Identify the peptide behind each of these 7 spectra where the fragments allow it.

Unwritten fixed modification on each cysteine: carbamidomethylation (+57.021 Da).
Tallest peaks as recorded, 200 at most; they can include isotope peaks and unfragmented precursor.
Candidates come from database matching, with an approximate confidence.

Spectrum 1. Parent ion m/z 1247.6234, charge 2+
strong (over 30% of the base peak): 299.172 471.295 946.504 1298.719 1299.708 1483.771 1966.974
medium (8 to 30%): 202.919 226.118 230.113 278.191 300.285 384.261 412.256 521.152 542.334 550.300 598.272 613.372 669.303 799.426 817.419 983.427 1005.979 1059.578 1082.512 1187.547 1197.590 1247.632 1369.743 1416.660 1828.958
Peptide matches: {"GQLISS(+79.97)PTFNAPAALFGEAAPQVK": 0.75, "GQLIS(+79.97)SPTFNAPAALFGEAAPQVK": 0.20}
Too few site-determining ions to place the modification firmly.
Fragment ions under the best match: 226.118 -> int. PQ, 299.172 -> b3, 384.261 -> a4, 412.256 -> b4, 471.295 -> y4, 542.334 -> y5, 613.372 -> y6, 799.426 -> y8, 946.504 -> y9, 1059.578 -> y10, 1247.632 -> p(2+), 1298.719 -> y13, 1369.743 -> y14, 1483.771 -> y15, 1828.958 -> y18

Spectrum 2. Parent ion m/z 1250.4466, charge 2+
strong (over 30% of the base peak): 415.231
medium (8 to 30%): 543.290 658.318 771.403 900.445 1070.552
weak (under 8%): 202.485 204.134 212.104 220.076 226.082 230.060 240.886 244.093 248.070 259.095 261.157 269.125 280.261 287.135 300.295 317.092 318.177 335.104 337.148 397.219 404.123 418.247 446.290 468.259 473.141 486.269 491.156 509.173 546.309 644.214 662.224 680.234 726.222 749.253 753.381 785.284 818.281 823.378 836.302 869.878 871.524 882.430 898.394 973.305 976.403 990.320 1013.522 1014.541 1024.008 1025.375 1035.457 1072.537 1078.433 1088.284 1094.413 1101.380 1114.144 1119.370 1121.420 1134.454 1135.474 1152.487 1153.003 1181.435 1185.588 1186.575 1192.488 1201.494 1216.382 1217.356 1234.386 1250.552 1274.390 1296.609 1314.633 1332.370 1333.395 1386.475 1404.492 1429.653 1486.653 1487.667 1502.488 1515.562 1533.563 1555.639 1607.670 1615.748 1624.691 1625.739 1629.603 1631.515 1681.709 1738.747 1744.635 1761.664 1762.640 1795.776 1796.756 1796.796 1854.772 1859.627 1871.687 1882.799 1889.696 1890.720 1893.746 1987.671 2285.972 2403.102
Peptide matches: {"CSSSSGGGS(+79.97)S(+79.97)GDEDGLELDGAPGGGK": 0.65, "CSSS(+79.97)SGGGS(+79.97)SGDEDGLELDGAPGGGK": 0.10, "CSSS(+79.97)SGGGSS(+79.97)GDEDGLELDGAPGGGK": 0.05, "CSSSS(+79.97)GGGS(+79.97)SGDEDGLELDGAPGGGK": 0.05}
Too few site-determining ions to place the modification firmly.
Fragment ions under the best match: 204.134 -> y2, 212.104 -> int. PGG, 220.076 -> a2, 230.060 -> b2-H2O, 244.093 -> int. DGA, 248.070 -> b2, 261.157 -> y3, 269.125 -> int. PGGG, 317.092 -> b3-H2O, 318.177 -> y4, 335.104 -> b3, 404.123 -> b4-H2O, 415.231 -> y5, 486.269 -> y6, 491.156 -> b5-H2O, 509.173 -> b5, 543.290 -> y7, 658.318 -> y8, 662.224 -> b8-H2O, 680.234 -> b8, 749.253 -> b9-H3PO4, 771.403 -> y9, 882.430 -> y10-H2O, 900.445 -> y10, 1013.522 -> y11, 1070.552 -> y12, 1185.588 -> y13, 1217.356 -> b13-H3PO4, 1296.609 -> y14-H2O, 1314.633 -> y14, 1332.370 -> b14-H3PO4, 1429.653 -> y15, 1502.488 -> b16-H3PO4, 1631.515 -> b17-H3PO4, 1859.627 -> b19-H3PO4, 1893.746 -> y21-H3PO4

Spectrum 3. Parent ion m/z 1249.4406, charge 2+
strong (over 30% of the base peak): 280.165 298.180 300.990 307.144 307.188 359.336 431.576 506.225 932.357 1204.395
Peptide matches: {"QDPVTY(+79.97)IS(+79.97)ETDEEDDFM(+15.99)CK": 0.30, "QDPVT(+79.97)Y(+79.97)ISETDEEDDFM(+15.99)CK": 0.10, "QDPVT(+79.97)YIS(+79.97)ETDEEDDFM(+15.99)CK": 0.10, "QDPVTY(+79.97)ISET(+79.97)DEEDDFM(+15.99)CK": 0.10}
Too few site-determining ions to place the modification firmly.
Fragment ions under the best match: 307.144 -> y2, 1204.395 -> y9

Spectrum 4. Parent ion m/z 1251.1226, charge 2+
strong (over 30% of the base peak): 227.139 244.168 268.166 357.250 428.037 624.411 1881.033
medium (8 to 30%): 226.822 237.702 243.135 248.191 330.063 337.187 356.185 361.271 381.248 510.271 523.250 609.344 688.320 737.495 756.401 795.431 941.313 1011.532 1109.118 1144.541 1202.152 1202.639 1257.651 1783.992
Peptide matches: {"EGPVAS(+79.97)PPFM(+15.99)DLEQAVLPAVIPK": 0.90}
Matched intensity: 58%
Fragment ions: 227.139 -> y2-NH3, 243.135 -> int. LE, 244.168 -> y2, 268.166 -> int. PVA, 357.250 -> y3, 523.250 -> b6-H3PO4, 624.411 -> y6, 737.495 -> y7, 1109.118 -> y21-H3PO4(2+), 1202.152 -> p-H3PO4(2+), 1783.992 -> y16, 1881.033 -> y17

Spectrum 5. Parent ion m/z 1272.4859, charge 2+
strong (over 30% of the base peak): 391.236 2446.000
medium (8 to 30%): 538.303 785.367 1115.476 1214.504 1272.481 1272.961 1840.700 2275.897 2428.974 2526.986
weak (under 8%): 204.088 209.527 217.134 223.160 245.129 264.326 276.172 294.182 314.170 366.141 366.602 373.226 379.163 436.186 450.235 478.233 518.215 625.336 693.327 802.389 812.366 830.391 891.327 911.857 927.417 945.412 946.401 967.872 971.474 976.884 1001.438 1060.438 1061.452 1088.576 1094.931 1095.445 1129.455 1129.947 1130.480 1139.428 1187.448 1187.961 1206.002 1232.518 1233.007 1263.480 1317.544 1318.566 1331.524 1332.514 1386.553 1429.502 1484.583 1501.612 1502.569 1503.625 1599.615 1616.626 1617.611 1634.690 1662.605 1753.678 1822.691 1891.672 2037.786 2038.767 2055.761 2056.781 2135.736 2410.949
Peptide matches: {"AVSGYQSHDDS(+79.97)SDNSECSFPFK": 0.98}
Matched intensity: 45%
Fragment ions: 217.134 -> int. FP-CO, 245.129 -> int. FP, 276.172 -> y2-H2O, 294.182 -> y2, 373.226 -> y3-H2O, 379.163 -> int. YQS, 391.236 -> y3, 436.186 -> int. SGYQ, 450.235 -> a5, 478.233 -> b5, 538.303 -> y4, 625.336 -> y5, 693.327 -> b7, 785.367 -> y6, 802.389 -> a8, 812.366 -> b8-H2O, 830.391 -> b8, 945.412 -> b9, 1001.438 -> y8, 1060.438 -> b10, 1094.931 -> y19-H3PO4(2+), 1115.476 -> y9, 1129.455 -> b11-H3PO4, 1187.448 -> y20(2+), 1263.480 -> p-H2O(2+), 1317.544 -> y11, 1331.524 -> b13-H3PO4, 1386.553 -> y12-H3PO4, 1429.502 -> b13, 1501.612 -> y13-H3PO4, 1616.626 -> y14-H3PO4, 1753.678 -> y15-H3PO4, 1840.700 -> y16-H3PO4, 2055.761 -> b19-H3PO4, 2056.781 -> b19-H3PO4+i, 2135.736 -> b19-H2O, 2275.897 -> y20-H3PO4

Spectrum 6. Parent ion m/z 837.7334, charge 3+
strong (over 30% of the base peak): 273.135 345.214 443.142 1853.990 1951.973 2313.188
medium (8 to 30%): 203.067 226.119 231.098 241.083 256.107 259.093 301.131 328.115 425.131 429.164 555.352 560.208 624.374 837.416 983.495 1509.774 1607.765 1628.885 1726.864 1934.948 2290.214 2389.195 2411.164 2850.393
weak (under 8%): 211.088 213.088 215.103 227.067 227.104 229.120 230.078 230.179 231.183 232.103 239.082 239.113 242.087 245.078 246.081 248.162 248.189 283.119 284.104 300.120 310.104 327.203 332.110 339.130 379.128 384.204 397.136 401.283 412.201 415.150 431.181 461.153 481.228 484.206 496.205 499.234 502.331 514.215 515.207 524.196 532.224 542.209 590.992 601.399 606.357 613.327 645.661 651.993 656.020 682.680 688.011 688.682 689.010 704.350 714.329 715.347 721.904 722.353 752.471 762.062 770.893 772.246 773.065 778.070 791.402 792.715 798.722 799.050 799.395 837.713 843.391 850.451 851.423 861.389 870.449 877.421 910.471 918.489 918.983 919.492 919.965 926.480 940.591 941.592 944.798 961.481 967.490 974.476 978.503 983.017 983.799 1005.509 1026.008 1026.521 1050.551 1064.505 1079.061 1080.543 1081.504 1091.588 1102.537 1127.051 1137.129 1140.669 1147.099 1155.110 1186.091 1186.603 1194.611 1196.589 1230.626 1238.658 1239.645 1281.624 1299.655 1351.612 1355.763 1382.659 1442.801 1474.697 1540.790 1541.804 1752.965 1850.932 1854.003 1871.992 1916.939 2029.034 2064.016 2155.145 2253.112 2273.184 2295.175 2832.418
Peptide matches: {"EESDVPQWSSQFLQKS(+79.97)PLPTK": 0.99}
Matched intensity: 45%
Fragment ions: 203.067 -> int. SD, 215.103 -> int. DV, 226.119 -> int. PQ, 231.098 -> a2, 232.103 -> a2+i, 241.083 -> b2-H2O, 242.087 -> b2-H2O+i, 248.162 -> y2, 259.093 -> b2, 327.203 -> y3-H2O, 328.115 -> b3-H2O, 332.110 -> int. ESD, 345.214 -> y3, 412.201 -> int. PQW, 431.181 -> int. ESDV, 443.142 -> b4-H2O, 461.153 -> b4, 499.234 -> int. PQWS, 542.209 -> b5-H2O, 555.352 -> y5, 624.374 -> y6-H3PO4, 721.904 -> y13-H3PO4(2+), 722.353 -> y6, 752.471 -> y7-H3PO4, 770.893 -> y13(2+), 850.451 -> y7, 961.481 -> y8-NH3, 967.490 -> y16-H2O(2+), 978.503 -> y8, 1091.588 -> y9, 1127.051 -> y19(2+), 1238.658 -> y10, 1355.763 -> y12-H3PO4, 1442.801 -> y13-H3PO4, 1540.790 -> y13, 1541.804 -> y13+i, 1628.885 -> y14-H3PO4, 1726.864 -> y14, 1853.990 -> y16-H3PO4, 1934.948 -> y16-NH3, 1951.973 -> y16, 2253.112 -> y19

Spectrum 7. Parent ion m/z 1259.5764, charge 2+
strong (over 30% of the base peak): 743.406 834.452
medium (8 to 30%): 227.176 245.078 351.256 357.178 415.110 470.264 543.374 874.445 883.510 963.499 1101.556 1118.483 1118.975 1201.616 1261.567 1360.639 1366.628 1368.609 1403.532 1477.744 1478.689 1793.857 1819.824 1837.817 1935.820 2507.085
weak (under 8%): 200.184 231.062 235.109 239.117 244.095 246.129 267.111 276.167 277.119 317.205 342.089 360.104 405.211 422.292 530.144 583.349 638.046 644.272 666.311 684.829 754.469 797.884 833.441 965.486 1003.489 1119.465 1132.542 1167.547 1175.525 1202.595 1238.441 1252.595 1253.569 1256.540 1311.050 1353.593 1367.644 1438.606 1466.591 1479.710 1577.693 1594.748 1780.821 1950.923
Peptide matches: {"ENLLIGSTS(+79.97)YVEEEMPQIETR": 0.40, "ENLLIGST(+79.97)SYVEEEMPQIETR": 0.35, "ENLLIGS(+79.97)TSYVEEEMPQIETR": 0.25}
Too few site-determining ions to place the modification firmly.
Fragment ions under the best match: 244.095 -> b2, 276.167 -> y2, 357.178 -> b3, 405.211 -> y3, 470.264 -> b4, 583.349 -> b5, 743.406 -> y6, 874.445 -> y7, 1003.489 -> y8, 1132.542 -> y9, 1261.567 -> y10, 1360.639 -> y11, 1368.609 -> b12-H2O, 1780.821 -> y15-H3PO4, 1837.817 -> y16-H3PO4, 1935.820 -> y16, 1950.923 -> y17-H3PO4

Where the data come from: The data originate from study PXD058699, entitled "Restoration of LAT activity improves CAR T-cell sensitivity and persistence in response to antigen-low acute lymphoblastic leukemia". The sample comes from Homo sapiens. Peptides were generated by digestion with trypsin. The measurements were made on Q Exactive HF-X. Where isotope peaks gave a fragment's charge, it was converted to its singly charged m/z.